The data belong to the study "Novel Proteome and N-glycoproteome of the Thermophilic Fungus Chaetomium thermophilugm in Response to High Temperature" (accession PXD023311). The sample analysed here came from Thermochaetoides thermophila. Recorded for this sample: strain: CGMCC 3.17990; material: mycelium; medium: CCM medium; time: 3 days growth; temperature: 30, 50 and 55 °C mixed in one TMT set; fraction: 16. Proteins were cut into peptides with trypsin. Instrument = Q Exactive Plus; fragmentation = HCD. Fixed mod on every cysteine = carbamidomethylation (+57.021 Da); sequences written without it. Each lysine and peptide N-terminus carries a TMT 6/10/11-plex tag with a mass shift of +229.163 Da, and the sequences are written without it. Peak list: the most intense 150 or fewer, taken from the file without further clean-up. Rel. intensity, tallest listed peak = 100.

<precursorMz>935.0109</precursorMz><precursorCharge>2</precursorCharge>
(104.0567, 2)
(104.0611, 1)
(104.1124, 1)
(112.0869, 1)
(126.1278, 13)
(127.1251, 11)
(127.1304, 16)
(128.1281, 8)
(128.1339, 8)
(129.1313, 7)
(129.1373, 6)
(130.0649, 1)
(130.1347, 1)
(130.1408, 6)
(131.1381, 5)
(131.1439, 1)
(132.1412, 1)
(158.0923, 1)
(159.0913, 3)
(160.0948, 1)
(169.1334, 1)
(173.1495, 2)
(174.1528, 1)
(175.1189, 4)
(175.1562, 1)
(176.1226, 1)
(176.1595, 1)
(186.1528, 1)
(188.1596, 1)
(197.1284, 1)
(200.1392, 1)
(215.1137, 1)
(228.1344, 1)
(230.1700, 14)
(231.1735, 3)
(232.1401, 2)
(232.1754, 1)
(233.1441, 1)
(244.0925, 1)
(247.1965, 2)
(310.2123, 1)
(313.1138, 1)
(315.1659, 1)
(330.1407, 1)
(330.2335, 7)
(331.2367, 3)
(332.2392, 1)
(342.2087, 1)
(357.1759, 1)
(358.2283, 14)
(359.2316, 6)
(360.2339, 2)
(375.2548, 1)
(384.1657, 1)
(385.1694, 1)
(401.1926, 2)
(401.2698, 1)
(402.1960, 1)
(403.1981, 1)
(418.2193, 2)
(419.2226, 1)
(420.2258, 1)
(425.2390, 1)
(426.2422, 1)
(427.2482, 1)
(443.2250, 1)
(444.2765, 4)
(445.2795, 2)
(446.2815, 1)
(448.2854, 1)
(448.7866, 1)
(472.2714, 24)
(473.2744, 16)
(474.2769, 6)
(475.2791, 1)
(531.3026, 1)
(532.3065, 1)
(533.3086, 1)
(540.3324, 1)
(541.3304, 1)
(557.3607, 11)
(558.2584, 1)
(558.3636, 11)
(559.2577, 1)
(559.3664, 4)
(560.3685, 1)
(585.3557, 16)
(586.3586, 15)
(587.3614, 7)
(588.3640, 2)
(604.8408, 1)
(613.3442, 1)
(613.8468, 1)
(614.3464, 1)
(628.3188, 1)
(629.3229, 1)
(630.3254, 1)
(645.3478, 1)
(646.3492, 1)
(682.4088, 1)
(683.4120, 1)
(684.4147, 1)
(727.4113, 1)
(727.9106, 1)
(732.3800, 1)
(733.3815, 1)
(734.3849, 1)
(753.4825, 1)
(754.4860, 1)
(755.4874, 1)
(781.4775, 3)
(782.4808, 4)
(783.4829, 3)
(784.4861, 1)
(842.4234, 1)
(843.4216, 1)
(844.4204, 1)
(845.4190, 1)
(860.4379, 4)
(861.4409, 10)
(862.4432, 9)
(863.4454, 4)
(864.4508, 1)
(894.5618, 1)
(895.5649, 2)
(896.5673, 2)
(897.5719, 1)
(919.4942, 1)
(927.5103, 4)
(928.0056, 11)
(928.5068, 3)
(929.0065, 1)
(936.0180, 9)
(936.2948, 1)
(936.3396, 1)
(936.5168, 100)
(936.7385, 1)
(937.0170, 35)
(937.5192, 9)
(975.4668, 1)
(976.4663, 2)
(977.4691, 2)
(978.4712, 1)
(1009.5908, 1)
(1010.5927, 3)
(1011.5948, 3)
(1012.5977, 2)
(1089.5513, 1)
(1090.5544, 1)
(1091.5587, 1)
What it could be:
* QNLPVIDQSNLWGR | secure, 99%
Mods: only the fixed ones; Formula: C80[13C]4H134N23[15N]O24; Matched intensity: 45%; Backbone bonds with an ion: 13 of 13; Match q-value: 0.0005; Organism: Chaetomium thermophilum; Neutral mass: 1868.007 Da; Residues whose order the peaks leave open: none
Matched peaks: 175.1189 y(1), 232.1401 y(2), 418.2193 y(3), 531.3026 y(4), 645.3478 y(5), 732.3800 y(6), 860.4379 y(7), 975.4668 y(8), 358.2283 b(1), 472.2714 b(2), 585.3557 b(3), 682.4088 b(4), 781.4775 b(5), 894.5618 b(6), 1009.5908 b(7), 158.0923 y(1)-NH3, 215.1137 y(2)-NH3, 401.1926 y(3)-NH3, 628.3188 y(5)-NH3, 842.4234 y(7)-H2O, 330.2335 a(1), 444.2765 a(2), 557.3607 a(3), 753.4825 a(5), 169.1334 internal PV-CO, 197.1284 internal PV, 200.1392 internal NL-CO, 228.1344 internal NL, 244.0925 internal DQ, 310.2123 internal LPV, 315.1659 internal SNL, 330.1407 internal QSN, 357.1759 internal IDQ, 425.2390 internal PVID, 443.2250 internal QSNL, 112.0869 immonium R-NH3, 159.0913 immonium W, 230.1700 cleaved tag, 126.1278 tag reporter, 127.1251 tag reporter, 127.1304 tag reporter, 128.1281 tag reporter, 128.1339 tag reporter, 129.1313 tag reporter, 129.1373 tag reporter, 130.1347 tag reporter, 130.1408 tag reporter, 131.1381 tag reporter, 131.1439 tag reporter, 132.1412 tag reporter 13C, 176.1226 y(1) 13C, 231.1735 cleaved tag 13C, 232.1754 cleaved tag 13C2, 233.1441 y(2) 13C, 331.2367 a(1) 13C, 332.2392 a(1) 13C2, 359.2316 b(1) 13C, 360.2339 b(1) 13C2, 445.2795 a(2) 13C, 446.2815 a(2) 13C2, 473.2744 b(2) 13C, 474.2769 b(2) 13C2, 475.2791 b(2) 13C3